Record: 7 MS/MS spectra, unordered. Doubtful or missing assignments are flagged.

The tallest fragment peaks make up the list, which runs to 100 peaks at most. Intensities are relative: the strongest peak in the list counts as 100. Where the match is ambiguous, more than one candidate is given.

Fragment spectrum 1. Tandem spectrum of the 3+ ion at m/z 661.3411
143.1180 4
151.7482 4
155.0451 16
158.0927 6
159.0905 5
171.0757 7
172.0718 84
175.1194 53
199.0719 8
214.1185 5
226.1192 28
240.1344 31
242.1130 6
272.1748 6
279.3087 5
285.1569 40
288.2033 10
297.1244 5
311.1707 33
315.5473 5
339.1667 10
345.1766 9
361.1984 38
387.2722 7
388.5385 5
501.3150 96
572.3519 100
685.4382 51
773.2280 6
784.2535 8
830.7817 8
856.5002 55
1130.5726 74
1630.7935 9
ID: unassigned

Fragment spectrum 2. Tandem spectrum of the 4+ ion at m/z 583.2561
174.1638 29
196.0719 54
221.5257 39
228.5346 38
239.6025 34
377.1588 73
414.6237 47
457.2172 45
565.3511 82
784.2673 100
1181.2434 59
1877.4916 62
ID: unknown

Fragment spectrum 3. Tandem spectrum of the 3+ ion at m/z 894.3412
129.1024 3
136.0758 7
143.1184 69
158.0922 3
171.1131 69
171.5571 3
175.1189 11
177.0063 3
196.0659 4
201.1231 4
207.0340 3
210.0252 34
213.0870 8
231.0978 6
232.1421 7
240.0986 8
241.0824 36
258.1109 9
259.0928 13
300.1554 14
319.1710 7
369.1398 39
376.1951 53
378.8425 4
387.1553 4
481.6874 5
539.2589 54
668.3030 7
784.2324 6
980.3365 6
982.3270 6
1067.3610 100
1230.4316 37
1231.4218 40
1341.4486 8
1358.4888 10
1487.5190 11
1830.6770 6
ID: unidentified

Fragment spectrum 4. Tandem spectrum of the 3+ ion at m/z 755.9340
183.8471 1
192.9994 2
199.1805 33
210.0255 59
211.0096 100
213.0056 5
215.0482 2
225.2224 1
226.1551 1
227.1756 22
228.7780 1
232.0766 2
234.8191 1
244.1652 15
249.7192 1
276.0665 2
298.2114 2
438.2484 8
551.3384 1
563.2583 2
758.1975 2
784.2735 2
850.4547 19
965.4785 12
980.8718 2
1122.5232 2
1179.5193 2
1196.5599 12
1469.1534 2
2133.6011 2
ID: no confident match

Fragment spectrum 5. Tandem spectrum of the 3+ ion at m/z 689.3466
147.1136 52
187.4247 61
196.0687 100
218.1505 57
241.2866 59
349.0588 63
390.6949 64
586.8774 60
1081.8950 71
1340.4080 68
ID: no confident match

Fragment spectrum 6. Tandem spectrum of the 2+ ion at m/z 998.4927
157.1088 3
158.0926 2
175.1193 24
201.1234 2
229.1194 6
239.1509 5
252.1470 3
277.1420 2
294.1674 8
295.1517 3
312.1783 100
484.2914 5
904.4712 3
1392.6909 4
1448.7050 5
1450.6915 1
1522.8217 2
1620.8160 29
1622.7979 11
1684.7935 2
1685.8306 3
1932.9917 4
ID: VEVRPM[Oxidation]MYVALTYDHR (confidence 45%) or VEVRPMM[Oxidation]YVALTYDHR (confidence 45%)
These differ only in where the modification sits.
Assignments under the best match:
y1	175.1193
y2	312.1783
b2	229.1194
b4	484.2914
b14	1684.7935
y1-H2O	157.1088
y1-NH3	158.0926
y2-H2O	294.1674
y2-NH3	295.1517
y12-CH4SO	1448.7050
b14-CH4SO	1620.8160
a2	201.1234

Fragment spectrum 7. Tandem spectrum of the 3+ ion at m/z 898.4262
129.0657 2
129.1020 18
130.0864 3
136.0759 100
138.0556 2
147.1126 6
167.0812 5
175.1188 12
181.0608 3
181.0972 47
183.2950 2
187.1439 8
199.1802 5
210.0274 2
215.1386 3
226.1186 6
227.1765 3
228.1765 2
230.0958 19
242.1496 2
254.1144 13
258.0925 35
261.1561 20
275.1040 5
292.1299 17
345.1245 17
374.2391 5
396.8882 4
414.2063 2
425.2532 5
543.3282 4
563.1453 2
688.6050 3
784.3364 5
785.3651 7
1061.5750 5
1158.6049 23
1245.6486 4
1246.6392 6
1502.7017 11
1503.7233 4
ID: unidentified

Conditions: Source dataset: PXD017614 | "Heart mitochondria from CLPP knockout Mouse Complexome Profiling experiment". Species sampled: Mus musculus. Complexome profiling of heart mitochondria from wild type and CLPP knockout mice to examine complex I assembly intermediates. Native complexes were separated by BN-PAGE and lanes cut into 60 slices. Proteolysis: trypsin. Source instrument: Q Exactive. The software merged each recognised isotope cluster into one peak at charge 1.